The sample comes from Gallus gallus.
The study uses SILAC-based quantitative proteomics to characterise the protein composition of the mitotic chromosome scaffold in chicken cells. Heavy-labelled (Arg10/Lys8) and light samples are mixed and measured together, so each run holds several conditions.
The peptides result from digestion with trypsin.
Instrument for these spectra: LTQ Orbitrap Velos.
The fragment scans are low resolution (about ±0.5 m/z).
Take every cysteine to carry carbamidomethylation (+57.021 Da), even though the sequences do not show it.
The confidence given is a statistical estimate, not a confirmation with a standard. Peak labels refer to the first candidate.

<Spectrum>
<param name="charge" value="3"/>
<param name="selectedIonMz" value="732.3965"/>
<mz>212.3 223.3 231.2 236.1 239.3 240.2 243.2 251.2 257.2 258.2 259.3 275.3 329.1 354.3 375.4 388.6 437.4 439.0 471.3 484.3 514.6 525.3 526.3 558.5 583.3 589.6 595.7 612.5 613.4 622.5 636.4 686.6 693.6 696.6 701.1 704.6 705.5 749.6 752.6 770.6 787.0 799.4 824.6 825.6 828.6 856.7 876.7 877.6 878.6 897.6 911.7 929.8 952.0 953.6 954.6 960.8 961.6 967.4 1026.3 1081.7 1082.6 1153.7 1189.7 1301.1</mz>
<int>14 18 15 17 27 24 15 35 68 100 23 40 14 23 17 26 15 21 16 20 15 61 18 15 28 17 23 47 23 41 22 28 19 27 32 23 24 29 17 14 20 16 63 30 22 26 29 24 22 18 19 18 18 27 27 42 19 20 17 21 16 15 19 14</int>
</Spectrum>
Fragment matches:
| m/z | ion |
|---|---|
| 275.3 | y2 +QK |
| 525.3 | y4 +HL |
| 824.6 | y7 +LSV |
| 953.6 | y8 +E |
| 1081.7 | y9 +Q |
| 856.7 | y14^2+ |
| 612.5 | b6 |
| 749.6 | b7 +H |
| 375.4 | b7^2+ |
| 686.6 | b12^2+ |
| 960.8 | b17^2+ |
| 257.2 | y2-H2O |
| 484.3 | b5 or b9^2+ |
| 526.3 | y4 13C |
| 613.4 | b6 13C |
| 825.6 | y7 13C |
| 1082.6 | y9 13C |
Rank 1: KGQGLKHFAM[Oxidation]QELSVHLQK (confident)
Modified residues: oxidation on M10
Theoretical neutral mass: 2194.1681 Da
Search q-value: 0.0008
Species: Gallus gallus
Stretches of unproven order: K1-L5, F8-M10, L13-V15, H16-L17, Q18-K19